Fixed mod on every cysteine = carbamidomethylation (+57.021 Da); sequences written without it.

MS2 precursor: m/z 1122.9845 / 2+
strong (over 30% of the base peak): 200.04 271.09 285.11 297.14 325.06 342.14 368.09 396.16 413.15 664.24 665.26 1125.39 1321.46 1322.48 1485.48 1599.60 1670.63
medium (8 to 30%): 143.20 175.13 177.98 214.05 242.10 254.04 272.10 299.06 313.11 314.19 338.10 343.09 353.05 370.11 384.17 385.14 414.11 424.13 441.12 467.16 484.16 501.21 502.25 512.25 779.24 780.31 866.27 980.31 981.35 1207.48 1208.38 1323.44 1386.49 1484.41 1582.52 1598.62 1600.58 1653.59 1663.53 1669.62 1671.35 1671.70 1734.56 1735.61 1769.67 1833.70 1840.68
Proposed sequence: AAQAAVANYNM[Oxidation]GSNSDYYYR (99%)
Mods: oxidation on M11
Molecular formula: C96H137N27O34S
Precursor error: +0.1 ppm
Share of listed intensity explained: 34%
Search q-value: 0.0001
Residues whose order the peaks leave open: A7-S13
Peak assignments: 271.09 = b(3), 664.24 = y(4), 342.14 = b(4), 413.15 = b(5), 396.16 = b(5)-NH3, 325.06 = b(4)-NH3, 175.13 = y(1), 501.21 = y(3), 338.10 = y(2), 414.11 = b(5) M+1, 385.14 = a(5), 512.25 = b(6), 484.16 = y(3)-NH3 or a(6), 980.31 = y(7), 779.24 = y(5), 254.04 = b(3)-NH3, 866.27 = y(6), 143.20 = b(2)

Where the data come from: Cleavage enzyme: trypsin. MS2 fragmentation method: HCD. Fragment m/z values are accurate only to about 0.5.